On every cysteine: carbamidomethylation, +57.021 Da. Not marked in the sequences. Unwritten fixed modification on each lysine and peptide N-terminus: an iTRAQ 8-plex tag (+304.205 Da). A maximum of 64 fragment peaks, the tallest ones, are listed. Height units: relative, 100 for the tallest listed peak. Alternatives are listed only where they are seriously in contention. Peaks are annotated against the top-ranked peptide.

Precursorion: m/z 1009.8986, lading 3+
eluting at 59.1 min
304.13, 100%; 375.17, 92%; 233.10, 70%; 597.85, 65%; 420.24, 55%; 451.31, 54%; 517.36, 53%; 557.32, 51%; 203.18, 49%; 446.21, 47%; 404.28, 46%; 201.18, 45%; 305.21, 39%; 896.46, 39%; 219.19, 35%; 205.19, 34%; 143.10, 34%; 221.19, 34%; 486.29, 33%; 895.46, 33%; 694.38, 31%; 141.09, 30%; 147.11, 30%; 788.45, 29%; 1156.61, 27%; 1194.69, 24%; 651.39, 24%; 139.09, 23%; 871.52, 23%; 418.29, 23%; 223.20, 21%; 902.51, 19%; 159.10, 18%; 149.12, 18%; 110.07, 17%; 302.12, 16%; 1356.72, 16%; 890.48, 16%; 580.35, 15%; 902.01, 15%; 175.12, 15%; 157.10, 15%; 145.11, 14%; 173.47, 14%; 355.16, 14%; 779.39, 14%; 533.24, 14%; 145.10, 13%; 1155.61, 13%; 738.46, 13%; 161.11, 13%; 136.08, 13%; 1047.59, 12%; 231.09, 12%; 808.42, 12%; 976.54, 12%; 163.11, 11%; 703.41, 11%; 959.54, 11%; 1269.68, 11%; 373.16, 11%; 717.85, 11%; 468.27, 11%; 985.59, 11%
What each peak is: y1 +K 451.31, y2 +E 580.35, y3 +A 651.39, b1 +L 418.29, b5 1194.69, b5^2 597.85, b9^2 788.45, b11^2 +IN 902.01, y7-64 1047.59, tag ion 305.21, b11^2 iso1 902.51
Match: LNKDDPIGNINLAM(+15.99)EIAEK isolated at M+1, leaning
Observed mass: 3026.674 Da (M+1 peak)

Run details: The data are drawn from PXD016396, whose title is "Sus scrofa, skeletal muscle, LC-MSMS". Derived from Sus scrofa domesticus. The sample: run type: fraction series; strain: Duroc x Landrace x Large White crossbred; material: longissimus dorsi skeletal muscle; multiplexed diets: control (1.31% lysine), lysine deficiency (0.83% lysine), lysine rescue, pooled reference; fraction: 14. Enzymatic digestion was performed using trypsin. Data were collected with HCD fragmentation on Orbitrap Fusion.